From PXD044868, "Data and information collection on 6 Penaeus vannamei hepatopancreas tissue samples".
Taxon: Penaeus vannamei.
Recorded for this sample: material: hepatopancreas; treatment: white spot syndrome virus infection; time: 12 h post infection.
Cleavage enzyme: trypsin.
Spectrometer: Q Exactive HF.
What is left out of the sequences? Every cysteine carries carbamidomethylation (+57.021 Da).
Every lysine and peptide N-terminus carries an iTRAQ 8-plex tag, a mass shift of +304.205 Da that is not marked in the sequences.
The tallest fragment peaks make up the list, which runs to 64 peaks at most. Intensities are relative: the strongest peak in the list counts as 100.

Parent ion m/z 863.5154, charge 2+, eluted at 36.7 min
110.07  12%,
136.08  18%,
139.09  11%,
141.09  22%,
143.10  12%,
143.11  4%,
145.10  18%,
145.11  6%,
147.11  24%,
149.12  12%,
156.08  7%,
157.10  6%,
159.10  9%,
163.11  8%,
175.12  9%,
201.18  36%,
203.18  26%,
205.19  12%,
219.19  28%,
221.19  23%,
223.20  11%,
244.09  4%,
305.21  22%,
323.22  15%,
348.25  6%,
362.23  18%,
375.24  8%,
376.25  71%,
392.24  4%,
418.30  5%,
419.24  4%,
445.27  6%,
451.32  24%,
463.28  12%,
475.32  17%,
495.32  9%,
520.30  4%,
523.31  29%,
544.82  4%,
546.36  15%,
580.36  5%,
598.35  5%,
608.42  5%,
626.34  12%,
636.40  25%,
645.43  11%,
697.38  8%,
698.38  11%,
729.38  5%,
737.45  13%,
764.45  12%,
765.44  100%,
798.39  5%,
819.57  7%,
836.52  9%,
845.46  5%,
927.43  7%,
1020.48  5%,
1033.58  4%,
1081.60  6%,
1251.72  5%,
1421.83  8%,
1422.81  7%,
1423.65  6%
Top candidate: AVAVSTEALEK (firm, 99%)
PTMs: only the fixed ones
Mass error: +1.7 ppm
Matched intensity: 19%
Bond coverage: 7 of 10
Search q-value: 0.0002
Source protein: Coronin (C7M84_011876, A0A423T0V7)
Residues: 433-443
Neutral mass: 1725.016 Da
Order taken from the database: S5-A8
Explained peaks:
376.25	b1
451.32	y1
475.32	b2
546.36	b3
645.43	b4
348.25	a1
1081.60	y7
580.36	y2
1251.72	y9
1033.58	b8